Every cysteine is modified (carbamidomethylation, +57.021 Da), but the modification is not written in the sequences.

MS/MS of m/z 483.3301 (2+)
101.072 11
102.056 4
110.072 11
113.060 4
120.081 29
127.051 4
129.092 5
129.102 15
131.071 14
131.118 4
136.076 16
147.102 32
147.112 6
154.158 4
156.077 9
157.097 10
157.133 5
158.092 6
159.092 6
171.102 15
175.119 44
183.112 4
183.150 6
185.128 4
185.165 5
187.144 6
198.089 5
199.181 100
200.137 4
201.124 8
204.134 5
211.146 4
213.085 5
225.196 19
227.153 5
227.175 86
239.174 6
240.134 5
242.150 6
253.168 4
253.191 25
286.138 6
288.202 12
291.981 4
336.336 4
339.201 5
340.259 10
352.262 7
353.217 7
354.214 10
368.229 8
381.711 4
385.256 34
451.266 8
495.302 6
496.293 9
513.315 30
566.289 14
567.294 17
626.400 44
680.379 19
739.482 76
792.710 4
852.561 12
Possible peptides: {"LLLLQPLR": "almost certain, 99%"}
PTMs: none; Formula: C46H84N12O10; Monoisotopic mass: 964.6433 Da; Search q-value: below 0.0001; Protein's organism: Chlamydomonas reinhardtii; Precursor neutral mass: 964.646 Da
Annotation: [(101.072, "Imm-Q"), (158.092, "y1-NH3"), (175.119, "y1"), (183.150, "int PL-CO"), (199.181, "a2"), (211.146, "int PL"), (227.175, "b2"), (242.150, "int LQ"), (288.202, "y2"), (339.201, "int LQP"), (340.259, "b3"), (368.229, "y3-NH3"), (385.256, "y3"), (495.302, "y4-H2O"), (496.293, "y4-NH3"), (513.315, "y4"), (626.400, "y5"), (739.482, "y6"), (852.561, "y7")]

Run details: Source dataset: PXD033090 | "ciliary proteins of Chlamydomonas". Sample organism: Chlamydomonas reinhardtii. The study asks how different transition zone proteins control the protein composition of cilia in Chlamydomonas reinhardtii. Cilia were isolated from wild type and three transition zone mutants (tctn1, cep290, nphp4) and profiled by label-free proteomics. Protease for the digest: trypsin. Spectra were recorded on Q Exactive HF using HCD fragmentation.